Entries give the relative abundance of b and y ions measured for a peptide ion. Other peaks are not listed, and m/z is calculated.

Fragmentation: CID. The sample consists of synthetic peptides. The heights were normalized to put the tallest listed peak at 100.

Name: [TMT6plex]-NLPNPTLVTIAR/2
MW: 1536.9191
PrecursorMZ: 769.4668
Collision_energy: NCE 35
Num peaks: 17
344.213 40 b1
457.297 39 b2
460.288 3 y4
559.356 3 y5
597.864 2 y11^2
668.393 15 b4
672.440 2 y6
866.493 5 b6
870.541 12 y8
979.577 5 b7
984.584 6 y9
1078.646 7 b8
1081.636 100 y10
1179.693 3 b9
1194.720 15 y11
1292.778 2 b10
1363.815 6 b11

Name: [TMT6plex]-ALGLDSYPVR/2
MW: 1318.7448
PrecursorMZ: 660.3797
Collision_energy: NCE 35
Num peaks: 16
301.207 10 b1
371.240 4 y3
414.291 8 b2
471.313 6 b3
534.303 3 y4
584.397 6 b4
621.336 100 y5
699.424 91 b5
736.362 4 y6
786.456 9 b6
849.446 2 y7
906.468 13 y8
949.519 16 b7
1019.552 11 y9
1046.572 2 b8
1145.640 7 b9

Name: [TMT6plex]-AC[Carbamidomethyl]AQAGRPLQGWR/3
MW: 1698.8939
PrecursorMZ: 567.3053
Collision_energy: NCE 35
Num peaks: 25
175.119 8 y1
273.643 4 y4^2
301.207 7 b1
361.198 2 y2
378.711 9 y6^2
418.220 8 y3
456.762 1 y7^2
461.238 17 b2
472.750 100 b7^2
485.272 3 y8^2
521.277 9 b8^2
532.275 42 b3
546.278 50 y4
577.819 9 b9^2
584.820 3 y10^2
620.339 8 y11^2
641.848 40 b10^2
659.362 6 y5
660.334 25 b4
670.359 40 b11^2
700.354 12 y12^2
731.371 13 b5
756.415 95 y6
763.398 65 b12^2
788.392 11 b6

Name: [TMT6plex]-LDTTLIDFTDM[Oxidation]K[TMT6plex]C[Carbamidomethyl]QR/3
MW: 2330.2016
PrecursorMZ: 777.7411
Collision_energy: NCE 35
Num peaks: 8
458.281 33 b2
484.254 50 y5^2
665.826 100 y8^2
886.545 17 b6
937.471 50 y13^2
994.985 17 y14^2
1001.572 100 b7
1364.715 33 b10

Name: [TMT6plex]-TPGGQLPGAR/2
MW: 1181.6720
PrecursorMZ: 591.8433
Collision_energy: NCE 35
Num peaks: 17
175.119 3 y1
303.178 16 y3
331.218 36 b1
400.230 11 y4
426.738 3 y9^2
485.292 1 b3
513.314 3 y5
542.314 1 b4
641.373 1 y6
670.372 13 b5
698.394 2 y7
755.416 9 y8
783.456 24 b6
852.469 100 y9
880.509 1 b7
937.530 2 b8
1008.568 6 b9

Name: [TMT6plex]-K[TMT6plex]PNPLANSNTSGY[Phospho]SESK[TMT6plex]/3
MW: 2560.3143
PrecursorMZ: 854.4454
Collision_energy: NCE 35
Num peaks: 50
294.218 14 b1^2
342.744 1 b2^2
376.276 19 y1
399.766 40 b3^2
448.292 18 b4^2
463.308 55 y2
490.220 2 y6^2
504.834 77 b5^2
533.736 4 y7^2
540.352 89 b6^2
584.260 7 y8^2
587.428 83 b1
592.350 19 y3
597.374 58 b7^2
641.282 60 y9^2
679.382 67 y4
684.481 7 b2
684.798 4 y10^2
697.911 95 b9^2
741.819 8 y11^2
748.435 100 b10^2
777.338 6 y12^2
791.951 41 b11^2
798.524 36 b3
820.462 31 b12^2
833.880 38 y13^2
882.406 23 y14^2
895.577 2 b4
922.412 24 y5
939.428 4 y15^2
941.977 53 b13^2
979.434 89 y6
985.493 7 b14^2
987.954 32 y16^2
1008.661 24 b5
1050.014 27 b15^2
1066.466 74 y7
1079.698 32 b6
1093.530 10 b16^2
1167.513 41 y8
1193.741 34 b7
1280.773 10 b8
1281.556 21 y9
1368.588 15 y10
1394.816 7 b9
1482.631 14 y11
1495.863 3 b10
1553.668 14 y12
1763.805 3 y14
1974.901 4 y16

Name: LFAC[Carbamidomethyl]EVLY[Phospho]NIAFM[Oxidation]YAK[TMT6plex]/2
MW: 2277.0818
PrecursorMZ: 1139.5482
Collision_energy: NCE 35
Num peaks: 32
376.276 32 y1
447.313 13 y2
492.228 1 b4
601.826 2 y8^2
610.376 24 y3
621.270 2 b5
720.339 15 b6
723.341 1 y9^2
757.412 32 y4
779.883 11 y10^2
829.417 7 y11^2
833.423 11 b7
893.938 6 y12^2
904.480 68 y5
973.953 9 y13^2
975.517 100 y6
1009.472 15 y14^2
1076.452 42 b8
1083.006 13 y15^2
1088.601 29 y7
1190.495 21 b9
1202.644 45 y8
1303.579 55 b10
1374.616 28 b11
1445.674 42 y9
1521.685 17 b12
1558.758 30 y10
1657.826 11 y11
1668.720 10 b13
1786.869 3 y12
1831.783 13 b14
1902.821 17 b15

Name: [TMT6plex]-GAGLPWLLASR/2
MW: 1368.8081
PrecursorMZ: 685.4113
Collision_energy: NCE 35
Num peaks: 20
262.151 3 y2
287.192 12 b1
333.188 5 y3
358.229 14 b2
415.250 41 b3
446.272 7 y4
528.334 100 b4
542.319 3 y10^2
559.356 6 y5
625.387 3 b5
745.436 4 y6
811.466 52 b6
842.488 93 y7
924.550 39 b7
955.572 5 y8
1012.594 23 y9
1037.635 23 b8
1083.631 12 y10
1108.672 13 b9
1195.704 13 b10

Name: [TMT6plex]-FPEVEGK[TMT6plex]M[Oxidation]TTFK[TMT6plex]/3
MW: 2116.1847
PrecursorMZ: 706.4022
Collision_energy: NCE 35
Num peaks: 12
376.276 5 y1
377.239 43 b1
523.344 5 y2
603.334 14 b3
623.366 10 b7^2
624.392 14 y3
643.881 24 y7^2
725.440 14 y4
757.936 14 y9^2
831.445 14 b5
871.465 100 b11^2
872.475 52 y5

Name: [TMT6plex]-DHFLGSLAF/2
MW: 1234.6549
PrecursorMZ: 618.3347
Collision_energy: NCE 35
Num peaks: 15
237.123 2 y2
371.708 4 b4^2
400.219 15 b5^2
443.735 32 b6^2
482.256 5 b2
494.261 1 y5
500.277 42 b7^2
535.795 100 b8^2
607.345 2 y6
629.324 5 b3
742.409 10 b4
754.413 1 y7
799.430 3 b5
886.462 4 b6
999.546 3 b7